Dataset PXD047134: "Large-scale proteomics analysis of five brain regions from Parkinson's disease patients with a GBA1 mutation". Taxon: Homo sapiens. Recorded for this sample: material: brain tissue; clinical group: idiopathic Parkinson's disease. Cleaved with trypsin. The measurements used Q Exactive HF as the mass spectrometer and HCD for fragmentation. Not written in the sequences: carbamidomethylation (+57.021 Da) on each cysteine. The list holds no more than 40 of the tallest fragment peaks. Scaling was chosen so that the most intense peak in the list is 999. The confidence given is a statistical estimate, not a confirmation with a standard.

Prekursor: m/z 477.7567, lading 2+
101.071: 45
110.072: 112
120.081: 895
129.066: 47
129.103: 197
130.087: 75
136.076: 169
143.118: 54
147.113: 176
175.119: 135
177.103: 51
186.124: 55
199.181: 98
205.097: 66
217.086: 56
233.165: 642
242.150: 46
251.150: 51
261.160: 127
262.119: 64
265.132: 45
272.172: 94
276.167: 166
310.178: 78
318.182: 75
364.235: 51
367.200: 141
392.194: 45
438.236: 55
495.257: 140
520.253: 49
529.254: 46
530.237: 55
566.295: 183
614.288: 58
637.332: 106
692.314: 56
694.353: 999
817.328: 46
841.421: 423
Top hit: IFGAAGAGYK
P(correct): 99%
Other possibilities: nothing close
Molecular formula: C45H67N11O12
Monoisotopic mass: 953.4971 Da
Error: +1.9 ppm
Intensity explained: 77%
Backbone bonds with an ion: 9 of 9
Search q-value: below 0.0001
Residues the ladder does not order: none
Peak identities:
- GA-CO internal, 101.071
- imm(F), 120.081
- GA internal, 129.066
- y1-H2O, 129.103
- y1-NH3, 130.087
- imm(Y), 136.076
- y1, 147.113
- FG-CO internal, 177.103
- FG internal, 205.097
- a2, 233.165
- b2, 261.160
- y2, 310.178
- b3, 318.182
- y3, 367.200
- y4, 438.236
- y5, 495.257
- y6, 566.295
- y7, 637.332
- y8, 694.353
- y9, 841.421